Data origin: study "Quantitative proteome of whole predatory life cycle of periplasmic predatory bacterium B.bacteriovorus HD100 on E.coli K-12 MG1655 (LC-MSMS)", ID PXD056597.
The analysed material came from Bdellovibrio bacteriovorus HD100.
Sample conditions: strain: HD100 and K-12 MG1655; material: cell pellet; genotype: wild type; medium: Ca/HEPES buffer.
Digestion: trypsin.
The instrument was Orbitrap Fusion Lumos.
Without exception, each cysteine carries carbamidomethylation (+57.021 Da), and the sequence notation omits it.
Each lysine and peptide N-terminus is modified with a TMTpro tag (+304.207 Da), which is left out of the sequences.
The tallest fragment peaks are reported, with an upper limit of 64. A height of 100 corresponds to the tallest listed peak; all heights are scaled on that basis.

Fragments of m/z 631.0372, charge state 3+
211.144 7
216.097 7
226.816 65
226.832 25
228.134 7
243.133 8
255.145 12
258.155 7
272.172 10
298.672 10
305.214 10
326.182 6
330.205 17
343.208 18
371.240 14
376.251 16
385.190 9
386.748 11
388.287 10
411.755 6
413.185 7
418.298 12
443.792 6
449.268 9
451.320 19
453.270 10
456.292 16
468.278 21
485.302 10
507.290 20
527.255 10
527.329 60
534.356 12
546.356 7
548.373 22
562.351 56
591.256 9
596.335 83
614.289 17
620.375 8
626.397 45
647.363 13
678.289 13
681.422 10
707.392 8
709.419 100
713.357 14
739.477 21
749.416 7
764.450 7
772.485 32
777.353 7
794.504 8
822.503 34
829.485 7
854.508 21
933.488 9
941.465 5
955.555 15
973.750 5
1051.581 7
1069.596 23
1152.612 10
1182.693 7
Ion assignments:
272.172 → y2 +PR
343.208 → y3 +A
456.292 → y4 +I
527.329 → y5 +A
626.397 → y6 +V
739.477 → y7 +L
854.508 → y8 +D
955.555 → y9 +T
1069.596 → y10 +N
1182.693 → y11 +L
468.278 → b1 +Y
596.335 → b2 +Q
709.419 → b3 +L
822.503 → b4 +L
1152.612 → b7 +NTD
255.145 → y2-NH3
326.182 → y3-NH3
1051.581 → y10-H2O
681.422 → a3
794.504 → a4
216.097 → int. NT
228.134 → int. LN
305.214 → intact tag
What it could be: {"YQLLNTDLVAIAPR": "high"}
Modifications: only the fixed ones
Chemical formula: C80[13C]7H144N20[15N]2O24
Calculated monoisotopic mass: 1890.0899 Da
Matched intensity: 49%
Bonds covered: 12 of 13
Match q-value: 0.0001
Organism: Bdellovibrio bacteriovorus
Order not fixed by the main ion series: P13-R14